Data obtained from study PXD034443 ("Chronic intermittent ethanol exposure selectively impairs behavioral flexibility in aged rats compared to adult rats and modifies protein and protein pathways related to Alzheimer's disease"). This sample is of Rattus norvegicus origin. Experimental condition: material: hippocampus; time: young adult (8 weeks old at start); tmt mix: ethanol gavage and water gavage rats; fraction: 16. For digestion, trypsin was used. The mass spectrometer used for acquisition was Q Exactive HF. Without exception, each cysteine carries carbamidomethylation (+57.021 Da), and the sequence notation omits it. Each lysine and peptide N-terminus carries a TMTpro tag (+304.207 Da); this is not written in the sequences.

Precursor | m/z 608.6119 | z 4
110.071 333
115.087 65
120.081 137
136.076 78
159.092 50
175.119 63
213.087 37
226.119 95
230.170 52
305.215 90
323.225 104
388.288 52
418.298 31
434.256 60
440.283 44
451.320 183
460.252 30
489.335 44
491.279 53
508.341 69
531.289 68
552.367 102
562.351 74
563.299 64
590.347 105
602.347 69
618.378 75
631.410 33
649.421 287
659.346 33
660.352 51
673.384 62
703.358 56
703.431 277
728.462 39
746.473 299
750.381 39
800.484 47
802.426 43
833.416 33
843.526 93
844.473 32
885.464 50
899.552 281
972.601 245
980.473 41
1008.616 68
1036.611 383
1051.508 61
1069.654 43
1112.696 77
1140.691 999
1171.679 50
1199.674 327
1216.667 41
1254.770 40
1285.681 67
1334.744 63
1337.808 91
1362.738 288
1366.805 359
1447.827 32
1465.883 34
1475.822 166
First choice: ADVIPVHYYLIPPPTK [very strong, 99%]
Molecular formula: C105[13C]14H185N21[15N]4O28; Share of listed intensity explained: 50%; Cleavages seen: 14 of 15; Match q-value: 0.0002; Source protein: Tripeptidyl-peptidase 2 (Tpp2, Q64560); Residues: 984-999; Residues the ladder does not order: A1-D2
Peak assignments:
110.071 333 imm(H)
115.087 65 ?
120.081 137 ?
136.076 78 imm(Y)
159.092 50 ?
175.119 63 ?
213.087 37 ?
226.119 95 ?
230.170 52 ?
305.215 90 tag ion
323.225 104 ?
388.288 52 ?
418.298 31 ?
434.256 60 ?
440.283 44 ?
451.320 183 y1
460.252 30 ?
489.335 44 ?
491.279 53 b2
508.341 69 ?
531.289 68 ?
552.367 102 y2
562.351 74 a3
563.299 64 ?
590.347 105 b3
602.347 69 ?
618.378 75 ?
631.410 33 y3-H2O
649.421 287 y3
659.346 33 ?
660.352 51 ?
673.384 62 ?
703.358 56 ?
703.431 277 b4
728.462 39 y4-H2O
746.473 299 y4
750.381 39 ?
800.484 47 b5
802.426 43 ?
833.416 33 ?
843.526 93 y5
844.473 32 ?
885.464 50 ?
899.552 281 b6
972.601 245 ?
980.473 41 ?
1008.616 68 a7
1036.611 383 b7
1051.508 61 ?
1069.654 43 ?
1112.696 77 ?
1140.691 999 ?
1171.679 50 a8
1199.674 327 b8
1216.667 41 ?
1254.770 40 ?
1285.681 67 ?
1334.744 63 a9
1337.808 91 ?
1362.738 288 b9
1366.805 359 ?
1447.827 32 a10
1465.883 34 ?
1475.822 166 b10